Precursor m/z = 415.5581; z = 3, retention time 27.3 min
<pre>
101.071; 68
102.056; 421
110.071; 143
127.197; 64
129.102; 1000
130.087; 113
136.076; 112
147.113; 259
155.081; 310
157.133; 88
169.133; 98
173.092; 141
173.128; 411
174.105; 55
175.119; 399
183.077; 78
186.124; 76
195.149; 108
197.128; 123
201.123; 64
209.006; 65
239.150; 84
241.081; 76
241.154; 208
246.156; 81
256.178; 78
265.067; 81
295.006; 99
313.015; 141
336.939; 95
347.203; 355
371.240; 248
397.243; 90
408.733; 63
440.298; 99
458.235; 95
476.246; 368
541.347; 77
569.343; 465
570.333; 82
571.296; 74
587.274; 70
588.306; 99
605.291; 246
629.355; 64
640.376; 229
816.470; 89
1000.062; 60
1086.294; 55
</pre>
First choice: VRLAEAEETAR
Confidence in the match: very high, 99%
Modified residues: none
Formula: C51H89N17O19
Calculated mass: 1243.6521 Da
Mass error: +0.3 ppm
Bonds covered: 8 of 10
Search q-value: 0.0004
Taxon: Homo sapiens
Explained peaks: y1 +R = 175.119, y2 +A = 246.156, y3 +T = 347.203, y3++ = 174.105, y4 +E = 476.246, y5 +E = 605.291, b2 +VR = 256.178, b4 +LA = 440.298, b5 +E = 569.343, b6 +A = 640.376, y4-H2O = 458.235, y5-H2O = 587.274, b2-NH3 = 239.150, a5 = 541.347, immonium E = 102.056

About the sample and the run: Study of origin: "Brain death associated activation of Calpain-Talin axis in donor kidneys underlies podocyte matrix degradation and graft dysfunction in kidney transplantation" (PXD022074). The sample originates from Homo sapiens. Digestion enzyme: trypsin. Acquisition instrument: Q Exactive HF.